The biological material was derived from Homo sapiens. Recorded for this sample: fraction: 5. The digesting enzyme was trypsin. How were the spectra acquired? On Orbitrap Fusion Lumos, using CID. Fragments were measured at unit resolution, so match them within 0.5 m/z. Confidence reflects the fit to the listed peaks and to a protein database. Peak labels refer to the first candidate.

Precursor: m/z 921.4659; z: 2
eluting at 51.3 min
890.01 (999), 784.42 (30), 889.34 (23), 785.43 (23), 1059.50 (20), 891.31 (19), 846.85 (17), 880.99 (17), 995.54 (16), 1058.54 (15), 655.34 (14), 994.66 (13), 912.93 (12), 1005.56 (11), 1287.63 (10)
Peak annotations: 784.42 [b6]
Peptide call: [+229.1629]-AGPAEEGPSGPM[+15.9949]EVLR
ID confidence: uncertain
Not ruled out: n/a
Observed mass: 1840.917 Da